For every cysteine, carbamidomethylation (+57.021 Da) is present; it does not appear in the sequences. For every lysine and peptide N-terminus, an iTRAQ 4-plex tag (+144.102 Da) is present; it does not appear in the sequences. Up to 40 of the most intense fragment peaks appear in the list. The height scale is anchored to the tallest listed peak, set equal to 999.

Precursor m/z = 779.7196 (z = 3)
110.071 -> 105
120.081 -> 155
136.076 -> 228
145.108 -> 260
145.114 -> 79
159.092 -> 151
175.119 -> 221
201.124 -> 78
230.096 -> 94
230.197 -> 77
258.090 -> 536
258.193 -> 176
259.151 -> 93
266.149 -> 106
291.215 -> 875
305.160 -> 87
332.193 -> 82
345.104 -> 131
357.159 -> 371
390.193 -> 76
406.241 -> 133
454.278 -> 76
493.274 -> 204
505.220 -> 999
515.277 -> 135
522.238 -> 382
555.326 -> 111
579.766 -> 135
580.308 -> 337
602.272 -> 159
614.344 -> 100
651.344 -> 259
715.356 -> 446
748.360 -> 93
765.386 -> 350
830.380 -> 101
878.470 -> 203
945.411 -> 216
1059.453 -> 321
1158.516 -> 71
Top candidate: NMDPLN[+0.9840]DNVTSLLNASSDK (prob. 0.99)
Modified residues: deamidation on N6
Elemental formula: C91[13C]6H161N25[15N]2O37S
Calculated mass: 2336.1409 Da
Precursor error: -1.7 ppm
Explained intensity: 61%
Observed mass: 2336.137 Da
Identified fragments: 291.215 y1+ +K, 406.241 y2+ +D, 493.274 y3+ +S, 580.308 y4+ +S, 651.344 y5+ +A, 765.386 y6+ +N, 878.470 y7+ +L, 259.151 b1+ +N, 390.193 b2+ +M, 505.220 b3+ +D, 602.272 b4+ +P, 715.356 b5+ +L, 830.380 b6+ +N[+0.9840], 945.411 b7+ +D, 1059.453 b8+ +N, 1158.516 b9+ +V, 748.360 y6-NH3+, 201.124 int(VT), 345.104 int(N[+0.9840]DN), 145.108 cleaved tag

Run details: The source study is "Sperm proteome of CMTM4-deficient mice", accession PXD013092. The biological material was derived from Mus musculus. Sample details: material: sperm; itraq mix: Cmtm4 knockout and wild type. Protein digestion was performed with trypsin. Run on Q Exactive.